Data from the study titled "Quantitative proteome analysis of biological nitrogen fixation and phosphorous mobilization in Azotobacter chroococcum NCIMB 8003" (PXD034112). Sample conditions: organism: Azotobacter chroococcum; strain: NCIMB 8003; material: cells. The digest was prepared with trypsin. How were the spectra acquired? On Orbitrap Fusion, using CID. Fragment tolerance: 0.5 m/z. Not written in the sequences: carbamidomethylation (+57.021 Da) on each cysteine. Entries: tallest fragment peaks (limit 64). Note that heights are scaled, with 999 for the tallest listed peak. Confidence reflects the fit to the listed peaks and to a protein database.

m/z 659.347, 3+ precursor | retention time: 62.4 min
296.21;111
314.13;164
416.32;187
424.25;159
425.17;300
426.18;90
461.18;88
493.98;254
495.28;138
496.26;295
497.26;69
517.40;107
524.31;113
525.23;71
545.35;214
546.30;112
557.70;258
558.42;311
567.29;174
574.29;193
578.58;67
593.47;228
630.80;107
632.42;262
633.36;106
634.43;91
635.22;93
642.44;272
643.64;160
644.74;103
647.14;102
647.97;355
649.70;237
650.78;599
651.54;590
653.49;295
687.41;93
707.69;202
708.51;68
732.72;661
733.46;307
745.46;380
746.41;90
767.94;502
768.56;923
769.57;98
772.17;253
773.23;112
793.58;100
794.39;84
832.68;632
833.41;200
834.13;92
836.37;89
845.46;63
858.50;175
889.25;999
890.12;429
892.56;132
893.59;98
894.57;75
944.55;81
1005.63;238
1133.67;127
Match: QALEAYWQGRLDEAGLR, almost certain, 99%
Modifications: none
Theoretical neutral mass: 1974.9912 Da
Share of listed intensity explained: 41%
Backbone bonds with an ion: 10 of 16
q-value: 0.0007
Precursor neutral mass: 1975.019 Da
Order taken from the database: Q1-A2, R10-D12, A14-R17
Interpreted peaks:
* 296.21 = b3-NH3
* 416.32 = y4
* 424.25 = b4-H2O
* 425.17 = b4-NH3
* 426.18 = b4-NH3 isotope
* 493.98 = y9++
* 495.28 = b5-H2O
* 524.31 = b9++
* 545.35 = y5
* 557.70 = y10++
* 593.47 = b10-H2O++ or y15+++
* 650.78 = y11++
* 653.49 = p-H2O+++
* 732.72 = y12++
* 767.94 = y13++
* 832.68 = y14++
* 889.25 = y15++
* 892.56 = b16-H2O++